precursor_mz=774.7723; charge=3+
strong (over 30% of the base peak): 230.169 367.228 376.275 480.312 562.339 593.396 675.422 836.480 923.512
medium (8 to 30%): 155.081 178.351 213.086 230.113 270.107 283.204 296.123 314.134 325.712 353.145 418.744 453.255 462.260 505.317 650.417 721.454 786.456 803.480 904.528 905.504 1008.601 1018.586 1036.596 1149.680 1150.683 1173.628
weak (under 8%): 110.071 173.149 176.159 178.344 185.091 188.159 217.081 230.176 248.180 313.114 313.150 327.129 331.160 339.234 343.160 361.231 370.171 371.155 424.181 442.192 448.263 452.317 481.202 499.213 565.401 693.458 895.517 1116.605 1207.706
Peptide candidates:
1. (+229.16)-HLIGADSLIGPDTQIGEK(+229.16) [99%]
Modified residues: a TMT 6/10/11-plex tag on the N-terminus and a TMT 6/10/11-plex tag on K18
Precursor mass error: -2.0 ppm
Cleavages seen: 16 of 17
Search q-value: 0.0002
From protein: Translation initiation factor eIF2B subunit gamma (Eif2b3, B1AUN2)
Protein positions: 350-367
Order not shown by the fragments: P11-D12
Marked peaks:
110.071: immonium H
155.081: int GP
185.091: int PD-CO
213.086: int PD
217.081: int DT
230.113: int TQ
230.169: tag ion
270.107: int GPD
296.123: int PDT-H2O
314.134: int PDT
325.712: b4^2
339.234: a1
361.231: b5^2
367.228: b1
371.155: int GPDT
376.275: y1
418.744: b6^2
442.192: int PDTQ
452.317: a2
453.255: b7-H2O^2
462.260: b7^2
480.312: b2
505.317: y2
562.339: y3
565.401: a3
593.396: b3
650.417: b4
675.422: y4
693.458: a5
721.454: b5
786.456: y5-NH3
803.480: y5
836.480: b6
895.517: a7
904.528: y6
905.504: b7-H2O
923.512: b7
1008.601: a8
1018.586: b8-H2O
1036.596: b8
1116.605: y8
1149.680: b9
1150.683: b9 13C
1173.628: y9

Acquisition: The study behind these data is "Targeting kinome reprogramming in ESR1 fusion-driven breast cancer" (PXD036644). Species in the dataset: Homo sapiens and Mus musculus. Protease for the digest: trypsin. Which instrument and fragmentation? LTQ Orbitrap and HCD.